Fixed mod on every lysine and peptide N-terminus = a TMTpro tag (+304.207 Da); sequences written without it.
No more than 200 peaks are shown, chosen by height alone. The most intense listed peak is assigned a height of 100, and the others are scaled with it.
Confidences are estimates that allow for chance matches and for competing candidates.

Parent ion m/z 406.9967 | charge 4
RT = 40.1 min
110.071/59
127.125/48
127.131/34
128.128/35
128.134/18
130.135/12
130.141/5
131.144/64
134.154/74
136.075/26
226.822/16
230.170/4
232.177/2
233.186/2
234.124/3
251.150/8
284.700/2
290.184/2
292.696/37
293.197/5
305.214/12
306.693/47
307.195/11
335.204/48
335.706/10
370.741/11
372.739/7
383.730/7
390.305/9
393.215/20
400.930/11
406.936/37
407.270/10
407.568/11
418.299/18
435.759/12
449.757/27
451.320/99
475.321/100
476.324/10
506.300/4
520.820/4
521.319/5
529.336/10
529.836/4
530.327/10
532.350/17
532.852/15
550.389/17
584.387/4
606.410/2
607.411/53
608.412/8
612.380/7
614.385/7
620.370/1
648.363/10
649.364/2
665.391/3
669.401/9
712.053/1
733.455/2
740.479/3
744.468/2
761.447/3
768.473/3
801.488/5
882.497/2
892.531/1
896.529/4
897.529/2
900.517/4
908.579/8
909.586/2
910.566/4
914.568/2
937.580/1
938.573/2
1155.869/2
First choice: IHGTANIYK, probability 95%
Elemental formula: C62[13C]14H123N15[15N]4O19
Calculated monoisotopic mass: 1623.9594 Da
Bonds covered: 5 of 8
Neutral mass: 1623.958 Da
Order taken from the database: H2-G3, T4-N6
Fragment matches:
| m/z | ion |
|---|---|
| 110.071 | imm. H |
| 127.125 | reporter |
| 127.131 | reporter |
| 128.128 | reporter |
| 128.134 | reporter |
| 130.135 | reporter |
| 130.141 | reporter |
| 131.144 | reporter |
| 134.154 | reporter |
| 136.075 | imm. Y |
| 305.214 | whole tag |
| 306.693 | b3++ |
| 307.195 | b3++ M+1 |
| 383.730 | b5-H2O++ |
| 390.305 | a1 |
| 418.299 | b1 |
| 449.757 | b6++ |
| 451.320 | y1 |
| 506.300 | b7++ |
| 584.387 | a3 |
| 612.380 | b3 |
| 614.385 | y2 |

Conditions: Proteins were digested with trypsin. The instrument was Orbitrap Fusion Lumos.